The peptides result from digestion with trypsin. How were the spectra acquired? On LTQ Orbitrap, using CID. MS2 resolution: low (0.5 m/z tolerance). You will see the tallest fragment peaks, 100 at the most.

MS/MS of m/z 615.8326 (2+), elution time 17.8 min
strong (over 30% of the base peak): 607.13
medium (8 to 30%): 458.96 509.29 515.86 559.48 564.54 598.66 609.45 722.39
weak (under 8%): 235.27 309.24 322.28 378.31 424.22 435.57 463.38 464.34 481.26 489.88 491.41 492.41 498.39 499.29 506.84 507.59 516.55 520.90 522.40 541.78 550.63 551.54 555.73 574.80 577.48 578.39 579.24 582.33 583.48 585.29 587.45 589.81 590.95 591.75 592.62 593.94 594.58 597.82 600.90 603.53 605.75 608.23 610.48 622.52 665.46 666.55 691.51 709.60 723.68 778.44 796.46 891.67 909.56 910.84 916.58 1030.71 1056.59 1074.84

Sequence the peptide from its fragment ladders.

Precursor record: m/z 615.8326 | charge 2+ | neutral mass 1229.651 Da.

Here is the y series, read from the C-terminus and starting from water plus a proton (19.018):
y2 322.28: +303.26 = tentatively F + R, or M(+15.99) + R, order unknown
y4 522.40: +200.12 = tentatively A + E, or L/I + S, or T + V, order unknown
y5 609.45: +87.05 = S
y6 722.39: +112.94 = L/I
y7 916.58: +194.19 = H(+57.02)
y8 1030.71: +114.13 = N
From the end of the y ladder to the whole peptide (MH+): 199.95 = tentatively A + E, or L/I + S, or T + V, order unknown

Start at 1.007 (a proton) and follow the b series from the N-terminus:
b? 509.29: +508.28 = a gap (residues unknown)
b? 622.52: +113.23 = L/I
b? 909.56: +287.04 = tentatively M + R, or T + W, order unknown
b? 1056.59: +147.03 = F
Interval from the last b ion to the full peptide (MH+ less H2O): 156.06 = R

Partial sequence: [gap 199.95]NH(cam)LS[gap 200.12]FR. Leu and Ile weigh the same, so both are written L.

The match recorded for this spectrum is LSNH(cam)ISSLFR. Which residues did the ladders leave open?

- LS: calculated 200.116, observed 199.95
- SL: calculated 200.116, observed 200.12
The whole peptide comes to 1229.652 Da, against 1229.651 measured.

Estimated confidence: probable, 90%
Identified fragments: 322.28: y2, 458.96: y7++, 481.26: a4, 509.29: b4, 515.86: y8++, 522.40: y4, 559.48: y9++, 607.13: precursor-H2O++, 609.45: y5, 610.48: y5 13C, 622.52: b5, 722.39: y6, 778.44: b7-H2O, 891.67: b8-H2O, 909.56: b8, 916.58: y7, 1030.71: y8, 1056.59: b9